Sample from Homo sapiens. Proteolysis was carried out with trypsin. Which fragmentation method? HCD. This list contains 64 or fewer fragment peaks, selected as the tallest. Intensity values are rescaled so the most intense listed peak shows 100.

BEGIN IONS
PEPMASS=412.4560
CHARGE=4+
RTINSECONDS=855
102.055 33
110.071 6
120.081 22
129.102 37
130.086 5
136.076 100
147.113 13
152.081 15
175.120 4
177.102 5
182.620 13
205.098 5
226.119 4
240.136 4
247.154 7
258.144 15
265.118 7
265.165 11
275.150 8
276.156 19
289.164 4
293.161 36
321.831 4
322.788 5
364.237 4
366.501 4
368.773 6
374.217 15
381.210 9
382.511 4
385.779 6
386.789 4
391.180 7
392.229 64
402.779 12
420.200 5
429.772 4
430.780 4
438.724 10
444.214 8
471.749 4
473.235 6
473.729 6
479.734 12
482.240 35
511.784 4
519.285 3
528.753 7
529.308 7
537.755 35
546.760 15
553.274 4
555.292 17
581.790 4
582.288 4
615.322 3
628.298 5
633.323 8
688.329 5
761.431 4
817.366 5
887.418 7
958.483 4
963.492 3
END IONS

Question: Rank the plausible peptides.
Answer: (ac)-HLVYESDKNKDEK
Chance of being right: 0.99
Alternative assignments: -

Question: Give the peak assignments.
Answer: 102.055 is Imm-E, 110.071 is Imm-H, 129.102 is y1-18, 130.086 is y1-17, 136.076 is Imm-Y, 147.113 is y1, 152.081 is a1, 258.144 is y2-18, 265.165 is a2, 275.150 is b2-18, 276.156 is y2, 293.161 is b2, 321.831 is y8^3, 364.237 is a3, 374.217 is b3-18, 381.210 is y6^2, 391.180 is y3, 392.229 is b3, 438.724 is y7^2, 473.235 is y8-18^2, 473.729 is y8-17^2, 482.240 is y8^2, 519.285 is y4, 537.755 is y9-18^2, 546.760 is y9^2, 555.292 is b4, 628.298 is y10^2, 633.323 is y5

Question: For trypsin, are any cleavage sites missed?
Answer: The sequence shows 2: after K8 and K10.